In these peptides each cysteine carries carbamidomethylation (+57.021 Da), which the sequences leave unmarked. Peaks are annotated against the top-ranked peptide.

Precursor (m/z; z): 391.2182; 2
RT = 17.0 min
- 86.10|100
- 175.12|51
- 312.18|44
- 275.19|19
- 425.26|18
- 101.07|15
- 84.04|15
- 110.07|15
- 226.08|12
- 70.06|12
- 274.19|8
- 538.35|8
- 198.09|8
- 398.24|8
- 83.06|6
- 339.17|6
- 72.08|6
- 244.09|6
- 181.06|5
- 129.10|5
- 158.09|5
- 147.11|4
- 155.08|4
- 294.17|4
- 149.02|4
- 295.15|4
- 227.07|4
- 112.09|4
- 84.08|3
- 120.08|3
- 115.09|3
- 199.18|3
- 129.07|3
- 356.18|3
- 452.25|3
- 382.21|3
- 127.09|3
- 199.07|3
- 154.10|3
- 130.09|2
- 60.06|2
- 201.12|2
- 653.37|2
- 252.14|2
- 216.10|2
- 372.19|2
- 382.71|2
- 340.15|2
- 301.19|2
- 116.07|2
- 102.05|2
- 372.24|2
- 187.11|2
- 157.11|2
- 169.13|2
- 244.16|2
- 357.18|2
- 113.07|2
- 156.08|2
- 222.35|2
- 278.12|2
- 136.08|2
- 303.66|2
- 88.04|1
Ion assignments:
y1 +R 175.12
y2 +H 312.18
y3 +L 425.26
y4 +I 538.35
y5 +D 653.37
b2 +AG 129.07
b3 +D 244.09
b4 +I 357.18
y1-H2O 157.11
y1-NH3 158.09
y2-H2O 294.17
y2-NH3 295.15
b3-H2O 226.08
b4-H2O 339.17
b5-H2O 452.25
a2 101.07
a3 216.10
precursor-H2O(2+) 382.21
precursor-NH3(2+) 382.71
Imm-L/I 86.10
Imm-D 88.04
Imm-H 110.07
Imm-R-NH3 112.09
Top candidate: AGDILHR (95%)
Modified residues: none; Precursor mass error: -3.1 ppm; Explained intensity: 65%; Cleavages seen: 5 of 6; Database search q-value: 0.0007; Source protein: Protein RRP5 homolog (PDCD11, Q14690); Cleavage: one end was not made by the enzyme; Residues whose order the peaks leave open: A1-G2

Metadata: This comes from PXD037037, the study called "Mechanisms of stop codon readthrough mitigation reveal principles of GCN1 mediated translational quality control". Species listed for the study: Caenorhabditis elegans and Homo sapiens. Proteins were proteolysed with trypsin. Setup: Q Exactive HF, HCD.